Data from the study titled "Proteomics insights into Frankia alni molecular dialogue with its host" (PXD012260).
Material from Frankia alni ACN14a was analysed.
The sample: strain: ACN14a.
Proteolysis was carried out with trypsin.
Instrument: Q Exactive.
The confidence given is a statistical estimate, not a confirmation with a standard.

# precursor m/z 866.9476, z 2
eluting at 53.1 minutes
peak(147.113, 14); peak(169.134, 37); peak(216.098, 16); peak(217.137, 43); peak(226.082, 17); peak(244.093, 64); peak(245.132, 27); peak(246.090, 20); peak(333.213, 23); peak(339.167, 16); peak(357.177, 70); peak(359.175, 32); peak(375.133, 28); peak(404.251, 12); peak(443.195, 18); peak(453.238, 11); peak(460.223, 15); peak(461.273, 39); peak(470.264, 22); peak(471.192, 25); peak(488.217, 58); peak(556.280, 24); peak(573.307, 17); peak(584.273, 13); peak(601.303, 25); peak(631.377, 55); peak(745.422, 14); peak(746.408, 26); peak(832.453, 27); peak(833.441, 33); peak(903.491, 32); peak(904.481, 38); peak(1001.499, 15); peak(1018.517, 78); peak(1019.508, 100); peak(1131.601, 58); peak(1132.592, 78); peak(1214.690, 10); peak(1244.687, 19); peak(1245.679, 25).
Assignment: LMNELIDASNGLGASVK with an M+1 precursor (confidence 45%); else LMNELIDASN(+0.98)GLGASVK (confidence 40%); else other (confidence 15%)
From protein: Small ribosomal subunit protein uS7 (rpsG, Q0RRS5)
Position in protein: 120-136
Taxon: Frankia alni
Neutral mass: 1731.881 Da (M+1 peak)
Assignments (top candidate): 147.113 is y1; 333.213 is y3; 404.251 is y4; 461.273 is y5; 631.377 is y7; 745.422 is y8; 832.453 is y9; 903.491 is y10; 1018.517 is y11; 1131.601 is y12; 1244.687 is y13; 245.132 is b2; 359.175 is b3; 488.217 is b4; 601.303 is b5; 1001.499 is y11-NH3; 471.192 is b4-NH3; 584.273 is b5-NH3; 217.137 is a2; 460.223 is a4; 573.307 is a5; 216.098 is internal GAS; 226.082 is internal NE-H2O; 244.093 is internal NE; 246.090 is internal MN; 339.167 is internal NEL-H2O; 357.177 is internal NEL; 375.133 is internal MNE; 470.264 is internal NELI; 1245.679 is y13 isotope